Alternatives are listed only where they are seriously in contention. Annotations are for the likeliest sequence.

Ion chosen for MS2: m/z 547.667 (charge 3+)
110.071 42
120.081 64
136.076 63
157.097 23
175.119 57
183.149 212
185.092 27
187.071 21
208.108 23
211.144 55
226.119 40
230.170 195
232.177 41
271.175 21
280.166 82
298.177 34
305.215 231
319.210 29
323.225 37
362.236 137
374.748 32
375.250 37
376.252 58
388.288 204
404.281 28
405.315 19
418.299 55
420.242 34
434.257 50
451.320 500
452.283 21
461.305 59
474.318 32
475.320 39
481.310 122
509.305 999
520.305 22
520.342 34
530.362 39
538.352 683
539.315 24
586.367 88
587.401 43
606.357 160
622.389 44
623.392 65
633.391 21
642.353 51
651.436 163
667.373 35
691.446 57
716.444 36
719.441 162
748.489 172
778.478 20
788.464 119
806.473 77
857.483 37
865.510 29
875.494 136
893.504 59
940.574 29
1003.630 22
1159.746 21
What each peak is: 451.320 [y1] | 538.352 [y2] | 651.436 [y3] | 748.489 [y4] | 374.748 [y4^2] | 362.236 [b1] | 509.305 [b2] | 606.357 [b3] | 719.441 [b4] | 806.473 [b5] | 893.504 [b6] | 520.342 [y2-H2O] | 788.464 [b5-H2O] | 875.494 [b6-H2O] | 481.310 [a2] | 691.446 [a4] | 778.478 [a5] | 865.510 [a6] | 157.097 [internal SP-CO] | 183.149 [internal PL-CO] | 185.092 [internal SP] | 211.144 [internal PL] | 280.166 [internal PLS-H2O] | 298.177 [internal PLS] | 120.081 [F immonium] | 305.215 [intact tag]
Proposed peptide: [TMTpro]-GFPLSSPISK[TMTpro]
Reliability: very high, 99%
Modified residues: a TMTpro tag on the N-terminus and a TMTpro tag on K10 | Calculated mass: 1639.9794 Da | Matched intensity: 71% | Source protein: Midasin (Mdn1, A2ANY6) | Residues: 3754-3763 | Order not fixed by the main ion series: none

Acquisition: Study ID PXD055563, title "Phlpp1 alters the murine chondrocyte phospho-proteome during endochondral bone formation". The specimen is from Mus musculus. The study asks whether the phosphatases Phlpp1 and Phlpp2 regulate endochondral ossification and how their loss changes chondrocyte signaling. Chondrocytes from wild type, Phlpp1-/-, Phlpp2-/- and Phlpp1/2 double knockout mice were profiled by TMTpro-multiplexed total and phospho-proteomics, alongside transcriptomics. Sample conditions: material: chondrocytes; extract: total protein (unenriched); fraction: 08. The proteins had been digested by trypsin. Instrument used: Orbitrap Fusion Lumos.